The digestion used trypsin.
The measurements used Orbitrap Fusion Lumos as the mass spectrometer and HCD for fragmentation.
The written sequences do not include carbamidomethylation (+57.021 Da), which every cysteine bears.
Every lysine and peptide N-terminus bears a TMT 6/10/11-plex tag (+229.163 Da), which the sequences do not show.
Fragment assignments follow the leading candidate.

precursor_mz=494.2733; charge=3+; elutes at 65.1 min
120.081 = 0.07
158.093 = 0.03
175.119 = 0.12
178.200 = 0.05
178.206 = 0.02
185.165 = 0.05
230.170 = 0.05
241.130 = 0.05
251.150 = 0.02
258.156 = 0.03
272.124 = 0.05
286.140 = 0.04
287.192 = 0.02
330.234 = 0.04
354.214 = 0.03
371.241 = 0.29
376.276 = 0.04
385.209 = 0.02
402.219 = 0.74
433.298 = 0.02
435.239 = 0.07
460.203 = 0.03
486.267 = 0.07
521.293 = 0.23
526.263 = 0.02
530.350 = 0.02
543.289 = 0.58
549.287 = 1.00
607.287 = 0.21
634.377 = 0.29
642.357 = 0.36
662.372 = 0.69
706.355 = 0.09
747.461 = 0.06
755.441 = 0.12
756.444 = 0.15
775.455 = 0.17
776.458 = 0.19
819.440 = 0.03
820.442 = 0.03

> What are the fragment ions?
549.287 = b3, 402.219 = b2, 662.372 = b4, 543.289 = y5-CH4SO, 642.357 = y6-CH4SO, 371.241 = y3-CH4SO, 634.377 = a4, 521.293 = a3, 607.287 = y5, 775.455 = b5, 755.441 = y7-CH4SO, 175.119 = y1, 706.355 = y6, 120.081 = immonium F, 486.267 = y4-CH4SO, 435.239 = y3, 747.461 = a5, 272.124 = internal-VGD, 230.170 = cleaved tag, 286.140 = internal-GDL, 258.156 = y2-CH4SO, 158.093 = y1-NH3, 819.440 = y7, 287.192 = b1, 385.209 = internal-LVGD

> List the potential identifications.
1. GDFILVGDLM[+15.9949]R, 0.99

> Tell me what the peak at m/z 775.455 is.
m/z 775.455 is b5: the first 5 residues (GDFIL), charge 1+.

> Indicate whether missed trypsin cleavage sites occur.
None were missed.

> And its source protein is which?
DNA damage-binding protein 1 (Ddb1, Q3U1J4), residues 918 to 928.